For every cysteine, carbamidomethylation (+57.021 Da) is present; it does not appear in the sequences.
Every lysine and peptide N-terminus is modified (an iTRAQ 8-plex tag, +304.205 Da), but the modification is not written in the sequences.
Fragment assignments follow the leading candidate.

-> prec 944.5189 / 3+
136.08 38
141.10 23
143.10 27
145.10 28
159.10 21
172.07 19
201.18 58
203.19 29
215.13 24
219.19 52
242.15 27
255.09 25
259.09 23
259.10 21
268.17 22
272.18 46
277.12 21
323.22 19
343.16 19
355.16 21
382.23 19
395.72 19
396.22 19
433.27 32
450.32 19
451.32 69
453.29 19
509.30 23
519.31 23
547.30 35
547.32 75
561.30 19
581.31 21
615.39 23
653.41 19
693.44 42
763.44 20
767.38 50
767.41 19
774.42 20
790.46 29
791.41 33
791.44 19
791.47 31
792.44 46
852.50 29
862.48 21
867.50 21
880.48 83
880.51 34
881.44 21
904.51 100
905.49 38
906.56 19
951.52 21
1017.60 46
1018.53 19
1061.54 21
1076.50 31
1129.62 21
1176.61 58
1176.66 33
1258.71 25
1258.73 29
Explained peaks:
451.32 → y1
693.44 → y3
951.52 → y5
1176.66 → y7
433.27 → b1
547.32 → b2
791.44 → b4
904.51 → b5
1017.60 → b6
1258.73 → b8
1061.54 → y6-H2O
774.42 → b4-NH3
519.31 → a2
763.44 → a4
355.16 → int. PQE
Rank 1: QNPFLLQLIGNLPQEELEK [high]
Elemental formula: C115[13C]14H211N31[15N]2O37
Monoisotopic mass: 2830.6054 Da
Mass error: -24.9 ppm
Bond coverage: 10 of 18
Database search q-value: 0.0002
Order not fixed by the main ion series: P3-F4, Q7-L8, I9-L12, P13-Q14, L17-E18

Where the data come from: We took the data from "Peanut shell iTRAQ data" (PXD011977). Sample organism: Arachis hypogaea. Conditions of this sample: run type: fraction series; material: shell; extract: high-pH reversed-phase peptide fraction; itraq channels: mixed treatment conditions. Proteolysis was carried out with trypsin. Recorded on TripleTOF 5600.